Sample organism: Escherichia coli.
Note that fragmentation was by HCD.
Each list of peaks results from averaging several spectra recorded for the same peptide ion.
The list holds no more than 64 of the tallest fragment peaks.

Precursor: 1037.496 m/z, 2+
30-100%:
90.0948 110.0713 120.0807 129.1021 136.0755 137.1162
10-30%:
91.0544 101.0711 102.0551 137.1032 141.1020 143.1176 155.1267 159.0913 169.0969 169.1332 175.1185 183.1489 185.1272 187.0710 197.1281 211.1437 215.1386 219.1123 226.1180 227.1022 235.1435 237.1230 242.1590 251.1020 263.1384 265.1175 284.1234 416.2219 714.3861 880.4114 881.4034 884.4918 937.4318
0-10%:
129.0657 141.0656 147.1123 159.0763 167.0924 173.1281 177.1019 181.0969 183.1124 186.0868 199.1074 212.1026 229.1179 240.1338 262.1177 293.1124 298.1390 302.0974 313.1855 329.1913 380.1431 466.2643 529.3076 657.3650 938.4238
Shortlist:
1. GGSITYDYEGFGIGGAISSSK[Label:13C(6)15N(2)] (confidence 90%)
Modifications: a heavy SILAC label on K21; Chemical formula: C85[13C]6H136N20[15N]2O33; Theoretical neutral mass: 2072.9782 Da; Matched intensity: 33%; Protein match: Outer membrane porin C (ompC, P06996); Protein's organism: Escherichia coli; Order not fixed by the main ion series: G1-I4, T5-F11, G12-I13, G15-A16, I17-S18
Peak identities:
- immonium E, 102.0551
- immonium F, 120.0807
- immonium Y, 136.0755
- y1-H2O, 137.1162
- y1, 155.1267
- GGA internal, 186.0868
- y2, 242.1590
- GFG internal, 262.1177
- y3, 329.1913
- TYD internal, 380.1431
- y5, 529.3076
- y7, 657.3650
- y8, 714.3861
- y17^2, 880.4114
- y10, 884.4918